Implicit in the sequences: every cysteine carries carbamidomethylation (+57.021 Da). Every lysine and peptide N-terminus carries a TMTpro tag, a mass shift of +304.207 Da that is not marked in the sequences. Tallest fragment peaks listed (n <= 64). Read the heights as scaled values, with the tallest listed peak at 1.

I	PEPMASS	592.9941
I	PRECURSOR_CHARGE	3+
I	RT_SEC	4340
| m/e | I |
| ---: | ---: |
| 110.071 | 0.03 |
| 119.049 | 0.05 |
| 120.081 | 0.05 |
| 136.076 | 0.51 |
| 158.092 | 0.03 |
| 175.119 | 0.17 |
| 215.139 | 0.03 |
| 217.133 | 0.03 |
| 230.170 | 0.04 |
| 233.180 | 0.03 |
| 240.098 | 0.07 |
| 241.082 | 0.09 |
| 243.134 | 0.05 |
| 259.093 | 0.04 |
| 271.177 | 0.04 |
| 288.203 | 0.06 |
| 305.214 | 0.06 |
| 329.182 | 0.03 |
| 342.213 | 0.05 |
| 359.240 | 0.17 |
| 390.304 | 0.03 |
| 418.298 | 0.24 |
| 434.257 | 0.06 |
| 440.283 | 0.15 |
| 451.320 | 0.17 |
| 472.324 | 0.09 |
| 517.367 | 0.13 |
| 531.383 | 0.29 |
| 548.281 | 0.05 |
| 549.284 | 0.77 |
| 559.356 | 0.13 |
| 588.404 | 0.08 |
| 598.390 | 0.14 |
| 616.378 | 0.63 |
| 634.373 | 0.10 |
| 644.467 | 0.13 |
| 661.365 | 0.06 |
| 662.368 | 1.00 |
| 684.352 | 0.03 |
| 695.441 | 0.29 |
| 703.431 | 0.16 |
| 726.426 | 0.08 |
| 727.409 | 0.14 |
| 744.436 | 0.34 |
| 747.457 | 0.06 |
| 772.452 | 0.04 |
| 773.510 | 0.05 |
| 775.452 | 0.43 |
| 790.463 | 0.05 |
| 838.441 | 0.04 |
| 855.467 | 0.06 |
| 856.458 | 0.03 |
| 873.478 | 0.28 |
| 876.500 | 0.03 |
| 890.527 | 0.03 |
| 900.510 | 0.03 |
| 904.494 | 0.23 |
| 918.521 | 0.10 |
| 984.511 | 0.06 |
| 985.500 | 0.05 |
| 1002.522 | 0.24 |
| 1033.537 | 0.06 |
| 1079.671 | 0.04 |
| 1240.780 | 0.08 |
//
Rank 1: EN(+0.98)LLEEQGSIALR
Confidence: confident
PTMs: deamidation on N2; Elemental formula: C70[13C]7H130N18[15N]2O27; Precursor error: +0.8 ppm; Intensity explained: 64%; Cleavages seen: 12 of 12; Precursor neutral mass: 1775.960 Da; Stretches of unproven order: none
Explained peaks: y1-NH3 (158.09) | y1 (175.12) | int. LE-CO (215.14) | int. EE-H2O (241.08) | int. LE (243.13) | int. EE (259.09) | y2-NH3 (271.18) | y2 (288.20) | tag ion (305.21) | int. GSIA (329.18) | y3-NH3 (342.21) | y3 (359.24) | b1 (434.26) | y4 (472.32) | b2 (549.28) | y5 (559.36) | y6 (616.38) | a3 (634.37) | b3 (662.37) | y7-H2O (726.43) | y7-NH3 (727.41) | y7 (744.44) | a4 (747.46) | b4 (775.45) | y8-H2O (855.47) | y8-NH3 (856.46) | y8 (873.48) | a5 (876.50) | b5 (904.49) | y9-H2O (984.51) | y9-NH3 (985.50) | y9 (1002.52) | b6 (1033.54)

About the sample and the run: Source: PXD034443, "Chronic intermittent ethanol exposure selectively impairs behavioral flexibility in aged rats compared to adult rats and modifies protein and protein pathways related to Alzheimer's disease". The sample under study is from Rattus norvegicus. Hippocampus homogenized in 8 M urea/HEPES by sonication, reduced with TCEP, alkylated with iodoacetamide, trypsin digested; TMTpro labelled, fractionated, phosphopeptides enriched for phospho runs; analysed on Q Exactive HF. Experimental condition: material: hippocampus; time: aged (70 weeks old at start); tmt mix: ethanol gavage and water gavage rats; fraction: 11. The peptides come from proteins digested with trypsin. The measurements were made on Q Exactive HF.